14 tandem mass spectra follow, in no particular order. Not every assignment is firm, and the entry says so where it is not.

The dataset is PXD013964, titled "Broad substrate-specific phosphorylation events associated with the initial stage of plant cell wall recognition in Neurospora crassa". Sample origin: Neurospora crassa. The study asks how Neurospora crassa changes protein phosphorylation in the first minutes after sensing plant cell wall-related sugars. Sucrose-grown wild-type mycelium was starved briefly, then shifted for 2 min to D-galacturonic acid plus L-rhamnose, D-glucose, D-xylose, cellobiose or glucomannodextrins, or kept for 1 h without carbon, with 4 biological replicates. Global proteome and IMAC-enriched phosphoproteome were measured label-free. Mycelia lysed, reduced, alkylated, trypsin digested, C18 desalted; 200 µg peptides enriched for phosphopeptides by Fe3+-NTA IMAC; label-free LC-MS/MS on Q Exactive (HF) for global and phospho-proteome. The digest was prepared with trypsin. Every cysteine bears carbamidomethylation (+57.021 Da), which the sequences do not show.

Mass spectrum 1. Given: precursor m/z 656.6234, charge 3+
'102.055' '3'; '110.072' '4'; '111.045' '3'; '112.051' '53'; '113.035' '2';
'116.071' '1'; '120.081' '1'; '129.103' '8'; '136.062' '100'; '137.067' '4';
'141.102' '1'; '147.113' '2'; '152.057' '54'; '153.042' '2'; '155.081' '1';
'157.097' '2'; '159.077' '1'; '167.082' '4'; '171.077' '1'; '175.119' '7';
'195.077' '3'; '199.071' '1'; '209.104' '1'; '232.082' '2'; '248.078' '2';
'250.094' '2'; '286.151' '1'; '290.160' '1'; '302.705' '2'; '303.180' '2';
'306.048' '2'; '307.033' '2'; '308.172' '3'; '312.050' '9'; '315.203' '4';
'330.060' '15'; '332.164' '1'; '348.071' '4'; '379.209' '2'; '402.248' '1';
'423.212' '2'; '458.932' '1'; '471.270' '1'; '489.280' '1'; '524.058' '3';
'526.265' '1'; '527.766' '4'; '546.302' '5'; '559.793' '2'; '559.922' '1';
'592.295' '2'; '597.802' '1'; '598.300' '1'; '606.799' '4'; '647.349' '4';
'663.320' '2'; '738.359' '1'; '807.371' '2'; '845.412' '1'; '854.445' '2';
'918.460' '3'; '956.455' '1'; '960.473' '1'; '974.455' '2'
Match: AVHAGSSAGSAES(ph)ETGSVQR
Confidence: 85%
Formula: C74H123N26O35P
Backbone bonds with an ion: 9 of 19
Observed mass: 1966.848 Da
Annotation: 102.06 is imm(E), 110.07 is imm(H), 175.12 is y(1), 286.15 is y(2)-NH3, 290.16 is b(3)-H2O, 303.18 is y(2), 308.17 is b(3), 332.16 is b(8)-H2O^2, 379.21 is b(4), 402.25 is y(3), 423.21 is y(8)-H3PO4^2, 471.27 is y(4)-H2O, 489.28 is y(4), 546.30 is y(5), 592.30 is b(7)-H2O, 647.35 is y(6), 663.32 is b(8)-H2O, 738.36 is b(9), 807.37 is b(10)-H2O, 845.41 is y(8)-H3PO4, 974.46 is y(9)-H3PO4

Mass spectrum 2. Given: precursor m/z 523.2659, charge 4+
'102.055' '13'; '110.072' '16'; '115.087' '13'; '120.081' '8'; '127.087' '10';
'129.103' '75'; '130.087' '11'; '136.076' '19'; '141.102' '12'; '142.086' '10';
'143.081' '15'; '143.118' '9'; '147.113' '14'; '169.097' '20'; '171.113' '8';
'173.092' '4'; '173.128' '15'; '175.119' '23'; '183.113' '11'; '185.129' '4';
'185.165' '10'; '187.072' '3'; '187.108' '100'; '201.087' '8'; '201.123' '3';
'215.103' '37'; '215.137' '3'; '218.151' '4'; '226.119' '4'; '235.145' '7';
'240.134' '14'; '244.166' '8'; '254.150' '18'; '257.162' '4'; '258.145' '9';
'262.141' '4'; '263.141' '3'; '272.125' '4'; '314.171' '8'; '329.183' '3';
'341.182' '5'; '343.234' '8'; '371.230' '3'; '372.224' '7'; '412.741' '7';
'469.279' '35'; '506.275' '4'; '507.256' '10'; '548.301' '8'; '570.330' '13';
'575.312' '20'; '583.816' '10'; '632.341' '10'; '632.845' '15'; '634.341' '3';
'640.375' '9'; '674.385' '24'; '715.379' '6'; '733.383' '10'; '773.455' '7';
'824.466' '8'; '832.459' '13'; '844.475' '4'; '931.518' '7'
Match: AASGETAAPAPAAAEPVAERPR
Confidence: 90%
Formula: C88H144N28O31
Backbone bonds with an ion: 6 of 21
Observed mass: 2089.034 Da
Annotation: 102.06 is imm(E), 115.09 is a(2), 143.08 is b(2), 175.12 is y(1), 412.74 is y(7)^2, 548.30 is y(10)^2, 575.31 is y(11)-NH3^2, 583.82 is y(11)^2, 632.34 is y(12)^2, 824.47 is y(7)

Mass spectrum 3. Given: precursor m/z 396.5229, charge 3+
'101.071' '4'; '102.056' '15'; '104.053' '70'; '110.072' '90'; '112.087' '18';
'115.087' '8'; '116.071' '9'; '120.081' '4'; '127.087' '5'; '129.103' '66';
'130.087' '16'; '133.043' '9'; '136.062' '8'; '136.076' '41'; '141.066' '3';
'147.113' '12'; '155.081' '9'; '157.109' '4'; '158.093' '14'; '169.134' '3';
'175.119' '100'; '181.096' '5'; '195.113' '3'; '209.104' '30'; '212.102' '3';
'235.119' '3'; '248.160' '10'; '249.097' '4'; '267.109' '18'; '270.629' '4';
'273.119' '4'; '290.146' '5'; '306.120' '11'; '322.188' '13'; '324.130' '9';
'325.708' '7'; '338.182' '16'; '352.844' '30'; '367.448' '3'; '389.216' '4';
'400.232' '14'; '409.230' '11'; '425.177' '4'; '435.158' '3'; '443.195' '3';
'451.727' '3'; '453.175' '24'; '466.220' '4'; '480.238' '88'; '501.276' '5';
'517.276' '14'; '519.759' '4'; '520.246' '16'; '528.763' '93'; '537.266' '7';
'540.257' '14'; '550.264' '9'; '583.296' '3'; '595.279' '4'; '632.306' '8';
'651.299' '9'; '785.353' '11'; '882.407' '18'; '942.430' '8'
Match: MPGNRDQVDR
Confidence: 99%
Formula: C46H78N18O17S
Backbone bonds with an ion: 8 of 9
Observed mass: 1186.547 Da
Annotation: 101.07 is imm(Q), 104.05 is imm(M), 112.09 is imm(R-NH3), 127.09 is int. PG-CO, 155.08 is int. PG, 157.11 is y(1)-H2O, 158.09 is y(1)-NH3, 175.12 is y(1), 195.11 is y(3)^2, 273.12 is y(2)-NH3, 290.15 is y(2), 352.84 is y(9)^3, 389.22 is y(3), 451.73 is y(7)^2, 480.24 is y(8)^2, 517.28 is y(4), 519.76 is y(9)-H2O^2, 520.25 is y(9)-NH3^2, 528.76 is y(9)^2, 540.26 is int. PGNRD, 632.31 is y(5), 942.43 is y(8)-NH3

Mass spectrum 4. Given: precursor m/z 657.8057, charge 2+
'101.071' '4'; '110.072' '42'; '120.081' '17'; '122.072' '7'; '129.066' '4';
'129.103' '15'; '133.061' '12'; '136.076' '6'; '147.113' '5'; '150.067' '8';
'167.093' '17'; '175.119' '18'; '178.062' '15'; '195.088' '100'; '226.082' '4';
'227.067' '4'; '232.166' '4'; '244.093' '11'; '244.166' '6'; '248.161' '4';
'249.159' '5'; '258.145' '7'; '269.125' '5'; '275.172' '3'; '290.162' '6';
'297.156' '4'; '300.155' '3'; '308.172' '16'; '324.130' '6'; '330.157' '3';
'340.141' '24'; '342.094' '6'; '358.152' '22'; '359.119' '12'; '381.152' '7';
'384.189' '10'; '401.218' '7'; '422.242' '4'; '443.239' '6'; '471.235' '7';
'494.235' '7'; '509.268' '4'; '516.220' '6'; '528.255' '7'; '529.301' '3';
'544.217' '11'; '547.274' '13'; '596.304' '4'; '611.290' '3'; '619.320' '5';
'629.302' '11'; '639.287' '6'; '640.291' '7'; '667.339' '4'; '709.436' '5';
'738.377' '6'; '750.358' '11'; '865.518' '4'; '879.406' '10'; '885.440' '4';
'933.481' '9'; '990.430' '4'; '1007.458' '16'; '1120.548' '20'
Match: DQDAFAASSFQK
Confidence: 90%
Formula: C57H83N15O21
Backbone bonds with an ion: 10 of 11
Observed mass: 1313.597 Da
Annotation: 101.07 is imm(Q), 120.08 is imm(F), 129.10 is y(1)-H2O, 147.11 is y(1), 226.08 is b(2)-H2O, 227.07 is b(2)-NH3, 244.09 is b(2), 258.15 is y(2)-NH3, 275.17 is y(2), 342.09 is b(3)-NH3, 359.12 is b(3), 422.24 is y(3), 509.27 is y(4), 596.30 is y(5), 667.34 is y(6), 738.38 is y(7), 885.44 is y(8)

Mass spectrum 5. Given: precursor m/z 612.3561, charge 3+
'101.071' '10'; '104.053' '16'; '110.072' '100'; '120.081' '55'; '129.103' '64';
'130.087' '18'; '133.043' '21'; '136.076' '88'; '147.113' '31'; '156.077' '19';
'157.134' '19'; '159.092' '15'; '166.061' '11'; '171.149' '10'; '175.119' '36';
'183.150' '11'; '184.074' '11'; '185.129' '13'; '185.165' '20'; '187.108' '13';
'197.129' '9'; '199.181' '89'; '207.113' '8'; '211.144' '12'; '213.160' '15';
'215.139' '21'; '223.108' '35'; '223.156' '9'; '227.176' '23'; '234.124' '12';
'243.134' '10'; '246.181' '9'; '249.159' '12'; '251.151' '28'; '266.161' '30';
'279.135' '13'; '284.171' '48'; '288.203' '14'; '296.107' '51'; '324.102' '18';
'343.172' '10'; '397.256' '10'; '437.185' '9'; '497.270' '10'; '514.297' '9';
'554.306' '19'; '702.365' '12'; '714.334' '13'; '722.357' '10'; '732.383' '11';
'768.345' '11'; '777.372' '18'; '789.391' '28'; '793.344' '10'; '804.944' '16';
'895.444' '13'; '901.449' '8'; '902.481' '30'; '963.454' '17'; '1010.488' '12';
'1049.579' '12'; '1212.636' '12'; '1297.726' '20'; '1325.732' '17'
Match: LLADRPPNALTLYIHK
Confidence: 90%
Formula: C85H139N23O22
Backbone bonds with an ion: 4 of 15
Observed mass: 1834.046 Da
Annotation: 110.07 is imm(H), 129.10 is y(1)-H2O, 130.09 is y(1)-NH3, 136.08 is imm(Y), 147.11 is y(1), 199.18 is a(2), 227.18 is b(2), 266.16 is y(2)-H2O, 284.17 is y(2), 343.17 is int. ADR, 397.26 is y(3), 497.27 is int. PNALT, 804.94 is y(14)^2

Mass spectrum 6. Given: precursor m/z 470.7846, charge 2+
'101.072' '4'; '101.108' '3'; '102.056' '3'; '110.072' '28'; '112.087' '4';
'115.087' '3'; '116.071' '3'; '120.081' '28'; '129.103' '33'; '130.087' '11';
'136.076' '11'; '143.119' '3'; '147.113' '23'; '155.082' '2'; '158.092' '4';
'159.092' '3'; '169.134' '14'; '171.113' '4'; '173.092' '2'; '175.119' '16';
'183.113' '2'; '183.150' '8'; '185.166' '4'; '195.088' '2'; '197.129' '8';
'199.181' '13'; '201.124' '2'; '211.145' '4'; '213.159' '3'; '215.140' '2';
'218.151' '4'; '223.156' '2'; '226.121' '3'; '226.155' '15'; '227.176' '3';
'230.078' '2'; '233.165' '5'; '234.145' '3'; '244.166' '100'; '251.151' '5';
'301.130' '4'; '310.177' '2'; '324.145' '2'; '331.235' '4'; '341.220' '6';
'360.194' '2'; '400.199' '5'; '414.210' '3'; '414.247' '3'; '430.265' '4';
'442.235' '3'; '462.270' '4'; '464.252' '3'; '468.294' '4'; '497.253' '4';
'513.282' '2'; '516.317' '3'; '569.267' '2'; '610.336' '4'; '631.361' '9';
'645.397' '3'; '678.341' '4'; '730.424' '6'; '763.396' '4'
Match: LPVYHLAK
Confidence: 99%
Formula: C46H73N11O10
Backbone bonds with an ion: 7 of 7
Observed mass: 939.555 Da
Annotation: 101.11 is imm(K), 110.07 is imm(H), 129.10 is y(1)-H2O, 130.09 is y(1)-NH3, 136.08 is imm(Y), 147.11 is y(1), 183.15 is a(2), 201.12 is y(2)-NH3, 211.15 is b(2), 218.15 is y(2), 331.24 is y(3), 360.19 is int. PVY, 400.20 is int. VYH, 414.25 is y(7)^2, 462.27 is parent-NH3^2, 468.29 is y(4), 497.25 is int. PVYH, 513.28 is int. VYHL, 610.34 is b(5), 631.36 is y(5), 730.42 is y(6)

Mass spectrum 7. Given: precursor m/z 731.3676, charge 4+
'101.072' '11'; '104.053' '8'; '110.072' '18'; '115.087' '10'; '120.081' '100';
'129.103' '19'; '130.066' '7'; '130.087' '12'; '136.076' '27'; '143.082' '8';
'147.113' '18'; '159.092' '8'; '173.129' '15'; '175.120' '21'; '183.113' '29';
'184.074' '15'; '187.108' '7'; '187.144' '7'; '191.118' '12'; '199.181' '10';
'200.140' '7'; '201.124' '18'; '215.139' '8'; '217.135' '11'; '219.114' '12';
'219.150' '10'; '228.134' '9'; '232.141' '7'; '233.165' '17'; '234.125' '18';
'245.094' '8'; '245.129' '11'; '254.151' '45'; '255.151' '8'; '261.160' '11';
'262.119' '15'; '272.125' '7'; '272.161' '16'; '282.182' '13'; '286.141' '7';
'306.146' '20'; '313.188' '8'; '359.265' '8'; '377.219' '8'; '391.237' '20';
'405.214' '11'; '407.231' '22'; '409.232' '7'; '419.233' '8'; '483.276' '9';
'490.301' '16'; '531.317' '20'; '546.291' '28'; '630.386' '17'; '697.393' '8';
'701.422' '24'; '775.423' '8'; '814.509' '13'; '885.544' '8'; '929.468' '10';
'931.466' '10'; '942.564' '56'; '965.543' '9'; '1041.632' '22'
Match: NFSPFLMLDHFTIRPGSGFPDHPHR
Confidence: 60%
Observed mass: 2921.441 Da
Annotation: 104.05 is imm(M), 110.07 is imm(H), 120.08 is imm(F), 175.12 is y(1), 234.13 is a(2), 245.09 is b(2)-NH3, 262.12 is b(2), 409.23 is y(3), 546.29 is y(4), 929.47 is y(16)^2

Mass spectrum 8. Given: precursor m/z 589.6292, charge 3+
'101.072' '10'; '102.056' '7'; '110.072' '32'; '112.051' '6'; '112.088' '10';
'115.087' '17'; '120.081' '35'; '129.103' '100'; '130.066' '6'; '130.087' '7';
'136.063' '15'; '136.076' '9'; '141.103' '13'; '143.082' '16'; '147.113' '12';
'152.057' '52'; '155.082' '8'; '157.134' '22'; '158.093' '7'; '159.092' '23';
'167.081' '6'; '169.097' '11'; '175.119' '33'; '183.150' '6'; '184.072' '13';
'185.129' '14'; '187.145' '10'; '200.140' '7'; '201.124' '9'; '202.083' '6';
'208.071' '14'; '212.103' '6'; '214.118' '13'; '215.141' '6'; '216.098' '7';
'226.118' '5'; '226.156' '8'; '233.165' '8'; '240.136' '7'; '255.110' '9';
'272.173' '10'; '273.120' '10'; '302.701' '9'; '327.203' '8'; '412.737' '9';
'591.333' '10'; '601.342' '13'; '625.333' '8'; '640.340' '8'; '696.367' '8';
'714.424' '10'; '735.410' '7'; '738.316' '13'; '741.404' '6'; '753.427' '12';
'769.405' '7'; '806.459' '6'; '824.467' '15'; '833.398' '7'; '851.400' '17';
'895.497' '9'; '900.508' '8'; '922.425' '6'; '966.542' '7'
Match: S(ph)SRPPYVWIQQGIR
Confidence: 35%
Competing matches: SSRPPY(ph)VWIQQGIR (confidence 30%); SS(ph)RPPYVWIQQGIR (confidence 25%)
Too few site-determining ions to place the modification firmly.
Observed mass: 1765.866 Da
Annotation for the leading candidate: 101.07 is imm(Q), 112.09 is imm(R-NH3), 136.08 is imm(Y), 158.09 is y(1)-NH3, 159.09 is imm(W), 175.12 is y(1), 601.34 is y(5), 714.42 is y(6), 769.41 is b(7)-H3PO4, 900.51 is y(7)

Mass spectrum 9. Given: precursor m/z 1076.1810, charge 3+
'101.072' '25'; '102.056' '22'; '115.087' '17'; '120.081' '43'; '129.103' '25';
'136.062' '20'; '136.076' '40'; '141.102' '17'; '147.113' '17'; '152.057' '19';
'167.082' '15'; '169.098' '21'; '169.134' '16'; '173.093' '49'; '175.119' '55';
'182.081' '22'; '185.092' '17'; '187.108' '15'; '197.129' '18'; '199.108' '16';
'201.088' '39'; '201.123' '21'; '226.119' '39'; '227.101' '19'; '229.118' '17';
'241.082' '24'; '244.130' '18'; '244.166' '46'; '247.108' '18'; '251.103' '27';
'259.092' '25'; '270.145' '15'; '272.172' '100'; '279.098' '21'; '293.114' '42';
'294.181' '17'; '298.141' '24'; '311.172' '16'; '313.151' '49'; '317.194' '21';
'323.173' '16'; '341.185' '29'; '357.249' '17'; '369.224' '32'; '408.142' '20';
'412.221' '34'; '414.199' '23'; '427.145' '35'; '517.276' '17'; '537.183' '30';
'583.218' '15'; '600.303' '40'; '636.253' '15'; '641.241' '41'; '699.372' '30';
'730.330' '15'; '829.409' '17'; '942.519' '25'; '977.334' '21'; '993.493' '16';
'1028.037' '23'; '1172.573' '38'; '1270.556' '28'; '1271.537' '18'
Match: TAASVPSSSLQVPSTQSSIQPQFDSLGSS(ph)PR
Confidence: 30%
Competing matches: TAASVPSSSLQVPSTQSSIQPQFDS(ph)LGSSPR (confidence 25%); TAASVPSSSLQVPSTQSSIQPQFDSLGS(ph)SPR (confidence 5%)
Too few site-determining ions to place the modification firmly.
Observed mass: 3225.521 Da
Annotation for the leading candidate: 101.07 is imm(Q), 120.08 is imm(F), 173.09 is b(2), 175.12 is y(1), 226.12 is b(3)-H2O, 244.13 is b(3), 272.17 is y(2), 313.15 is b(4)-H2O, 412.22 is b(5)-H2O, 414.20 is int. PSTQ, 583.22 is y(5), 600.30 is int. PSSSLQ, 1172.57 is y(11)-H3PO4, 1270.56 is y(11)

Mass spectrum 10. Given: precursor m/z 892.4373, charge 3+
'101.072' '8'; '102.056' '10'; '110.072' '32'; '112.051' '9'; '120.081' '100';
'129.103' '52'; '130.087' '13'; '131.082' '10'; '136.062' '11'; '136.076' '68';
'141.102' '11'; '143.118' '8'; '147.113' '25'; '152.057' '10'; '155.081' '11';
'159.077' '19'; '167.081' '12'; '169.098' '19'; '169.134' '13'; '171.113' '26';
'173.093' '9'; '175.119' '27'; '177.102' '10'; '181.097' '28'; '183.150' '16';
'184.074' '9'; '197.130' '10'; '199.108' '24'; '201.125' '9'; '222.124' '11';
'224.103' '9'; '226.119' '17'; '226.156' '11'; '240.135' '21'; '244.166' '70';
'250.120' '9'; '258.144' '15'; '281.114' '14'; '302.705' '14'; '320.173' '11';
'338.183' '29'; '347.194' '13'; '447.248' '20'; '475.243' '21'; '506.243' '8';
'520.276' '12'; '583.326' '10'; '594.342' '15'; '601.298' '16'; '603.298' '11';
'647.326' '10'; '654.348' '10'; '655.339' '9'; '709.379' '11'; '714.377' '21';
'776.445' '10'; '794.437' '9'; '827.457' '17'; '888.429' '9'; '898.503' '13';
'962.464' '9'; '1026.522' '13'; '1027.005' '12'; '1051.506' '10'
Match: SLHHPAAIETVTS(ph)PGAQALINQDPK
Confidence: 55%
Competing matches: SLHHPAAIETVT(ph)SPGAQALINQDPK (confidence 15%); SLHHPAAIET(ph)VTSPGAQALINQDPK (confidence 15%)
Too few site-determining ions to place the modification firmly.
Observed mass: 2674.290 Da
Annotation for the leading candidate: 101.07 is imm(Q), 102.06 is imm(E), 110.07 is imm(H), 129.10 is y(1)-H2O, 130.09 is y(1)-NH3, 147.11 is y(1), 201.13 is b(2), 226.12 is int. PGA, 226.16 is y(2)-H2O, 240.14 is int. PAA, 244.17 is y(2), 320.17 is b(3)-H2O, 338.18 is b(3), 447.25 is a(4), 475.24 is b(4), 520.28 is b(10)-H2O^2, 601.30 is y(5), 714.38 is b(7), 827.46 is b(8), 898.50 is y(8)

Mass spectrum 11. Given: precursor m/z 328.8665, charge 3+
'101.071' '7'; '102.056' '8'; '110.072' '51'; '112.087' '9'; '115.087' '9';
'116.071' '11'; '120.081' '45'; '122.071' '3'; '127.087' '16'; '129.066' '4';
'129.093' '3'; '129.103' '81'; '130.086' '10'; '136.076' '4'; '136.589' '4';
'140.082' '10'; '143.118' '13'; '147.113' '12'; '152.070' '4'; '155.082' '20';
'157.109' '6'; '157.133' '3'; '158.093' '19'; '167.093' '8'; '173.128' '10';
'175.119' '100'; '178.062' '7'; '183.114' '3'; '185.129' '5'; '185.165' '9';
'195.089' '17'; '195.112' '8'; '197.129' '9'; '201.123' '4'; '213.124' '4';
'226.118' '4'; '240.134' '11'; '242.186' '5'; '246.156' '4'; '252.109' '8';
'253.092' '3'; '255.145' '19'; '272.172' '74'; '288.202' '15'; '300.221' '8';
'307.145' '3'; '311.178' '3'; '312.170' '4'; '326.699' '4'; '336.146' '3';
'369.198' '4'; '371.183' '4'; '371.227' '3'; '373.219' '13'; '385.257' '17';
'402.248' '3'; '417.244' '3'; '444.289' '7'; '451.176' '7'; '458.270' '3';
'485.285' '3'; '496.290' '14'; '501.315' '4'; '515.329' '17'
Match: LKETQLPR
Confidence: 85%
Formula: C43H77N13O13
Backbone bonds with an ion: 5 of 7
Observed mass: 983.578 Da
Annotation: 101.07 is imm(Q), 102.06 is imm(E), 112.09 is imm(R-NH3), 136.59 is y(2)^2, 157.11 is y(1)-H2O, 158.09 is y(1)-NH3, 175.12 is y(1), 242.19 is b(2), 255.15 is y(2)-NH3, 272.17 is y(2), 371.23 is b(3), 385.26 is y(3), 496.29 is y(4)-NH3

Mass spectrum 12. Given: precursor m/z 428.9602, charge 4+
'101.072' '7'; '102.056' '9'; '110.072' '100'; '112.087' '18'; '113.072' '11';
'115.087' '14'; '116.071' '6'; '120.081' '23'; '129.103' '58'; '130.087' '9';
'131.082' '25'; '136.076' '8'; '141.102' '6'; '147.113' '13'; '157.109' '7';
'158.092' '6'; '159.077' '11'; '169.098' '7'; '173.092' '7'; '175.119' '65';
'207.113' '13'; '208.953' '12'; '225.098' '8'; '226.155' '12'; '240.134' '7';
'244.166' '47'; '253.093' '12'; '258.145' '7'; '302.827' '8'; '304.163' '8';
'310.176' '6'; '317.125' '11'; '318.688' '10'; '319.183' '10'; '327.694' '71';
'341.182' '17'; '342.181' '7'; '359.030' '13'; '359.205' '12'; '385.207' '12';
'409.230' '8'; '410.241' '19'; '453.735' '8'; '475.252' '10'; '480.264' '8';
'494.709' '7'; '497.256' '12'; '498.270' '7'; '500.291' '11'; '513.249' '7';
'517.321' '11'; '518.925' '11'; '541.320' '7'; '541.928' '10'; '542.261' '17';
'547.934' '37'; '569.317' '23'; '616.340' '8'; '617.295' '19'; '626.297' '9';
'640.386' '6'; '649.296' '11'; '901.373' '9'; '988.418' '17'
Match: ASFREESHDHSVRR
Confidence: 99%
Formula: C70H109N27O24
Backbone bonds with an ion: 9 of 13
Observed mass: 1711.812 Da
Annotation: 102.06 is imm(E), 110.07 is imm(H), 112.09 is imm(R-NH3), 120.08 is imm(F), 131.08 is a(2), 157.11 is y(1)-H2O, 158.09 is y(1)-NH3, 159.08 is b(2), 175.12 is y(1), 225.10 is int. SH, 253.09 is int. HD, 302.83 is y(7)^3, 318.69 is y(5)-H2O^2, 319.18 is y(5)-NH3^2, 327.69 is y(5)^2, 385.21 is y(6)^2, 453.74 is y(7)^2, 497.26 is y(8)^2, 500.29 is y(4)-NH3, 517.32 is y(4), 518.93 is y(12)^3, 547.93 is y(13)^3, 617.30 is y(10)-H2O^2, 626.30 is y(10)^2

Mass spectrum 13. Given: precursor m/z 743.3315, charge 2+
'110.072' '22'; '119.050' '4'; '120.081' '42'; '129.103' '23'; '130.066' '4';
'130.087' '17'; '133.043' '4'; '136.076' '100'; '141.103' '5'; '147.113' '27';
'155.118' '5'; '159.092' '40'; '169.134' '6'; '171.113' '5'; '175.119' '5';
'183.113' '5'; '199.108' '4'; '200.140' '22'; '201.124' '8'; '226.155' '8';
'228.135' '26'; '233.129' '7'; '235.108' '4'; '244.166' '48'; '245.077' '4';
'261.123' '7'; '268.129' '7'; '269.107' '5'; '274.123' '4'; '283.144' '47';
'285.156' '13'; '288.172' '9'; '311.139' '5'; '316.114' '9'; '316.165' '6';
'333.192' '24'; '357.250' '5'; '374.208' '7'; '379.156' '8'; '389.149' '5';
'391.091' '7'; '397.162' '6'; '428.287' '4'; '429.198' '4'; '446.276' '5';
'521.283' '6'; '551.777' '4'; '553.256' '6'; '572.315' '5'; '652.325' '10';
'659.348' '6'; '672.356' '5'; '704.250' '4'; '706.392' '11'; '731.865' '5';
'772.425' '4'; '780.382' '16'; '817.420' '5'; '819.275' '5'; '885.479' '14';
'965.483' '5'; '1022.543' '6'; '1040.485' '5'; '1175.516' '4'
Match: YFDDCLDEALPK
Confidence: 99%
Formula: C66H96N14O23S
Backbone bonds with an ion: 6 of 11
Observed mass: 1484.648 Da
Annotation: 120.08 is imm(F), 129.10 is y(1)-H2O, 130.09 is y(1)-NH3, 133.04 is imm(C(cam)), 136.08 is imm(Y), 147.11 is y(1), 226.16 is y(2)-H2O, 244.17 is y(2), 283.14 is a(2), 311.14 is b(2), 316.11 is int. DEA, 357.25 is y(3), 389.15 is int. DCL, 391.09 is int. DDC, 428.29 is y(4), 429.20 is int. LDEA, 672.36 is y(6), 1175.52 is y(10)

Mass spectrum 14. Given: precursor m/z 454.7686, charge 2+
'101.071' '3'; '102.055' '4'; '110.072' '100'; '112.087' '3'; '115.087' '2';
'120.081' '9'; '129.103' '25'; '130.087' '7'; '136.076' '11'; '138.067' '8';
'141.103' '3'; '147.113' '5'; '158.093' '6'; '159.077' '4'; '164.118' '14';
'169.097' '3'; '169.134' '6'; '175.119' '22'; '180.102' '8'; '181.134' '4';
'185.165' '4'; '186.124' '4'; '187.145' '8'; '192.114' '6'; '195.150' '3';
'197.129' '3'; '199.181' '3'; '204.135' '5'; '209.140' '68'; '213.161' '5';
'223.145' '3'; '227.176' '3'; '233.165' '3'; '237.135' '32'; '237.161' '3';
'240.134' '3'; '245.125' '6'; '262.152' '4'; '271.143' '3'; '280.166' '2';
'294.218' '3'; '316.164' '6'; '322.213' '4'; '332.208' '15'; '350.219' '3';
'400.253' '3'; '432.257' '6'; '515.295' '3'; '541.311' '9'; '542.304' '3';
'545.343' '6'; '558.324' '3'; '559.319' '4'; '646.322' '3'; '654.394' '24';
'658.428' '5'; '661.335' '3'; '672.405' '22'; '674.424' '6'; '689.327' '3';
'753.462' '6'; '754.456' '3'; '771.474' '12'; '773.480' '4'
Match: HVIPSSIR
Confidence: 35%
Competing matches: HVPISSIR (confidence 35%)
The peaks leave doubt about the order of one residue pair.
Observed mass: 907.523 Da
Annotation for the leading candidate: 110.07 is imm(H), 112.09 is imm(R-NH3), 158.09 is y(1)-NH3, 175.12 is y(1), 185.17 is int. VI-CO, 209.14 is a(2), 213.16 is int. VI, 237.14 is b(2), 280.17 is y(5)^2, 332.21 is b(3)-H2O, 350.22 is b(3), 541.31 is y(5)-H2O, 559.32 is y(5), 654.39 is y(6)-H2O, 672.41 is y(6), 753.46 is y(7)-H2O, 771.47 is y(7)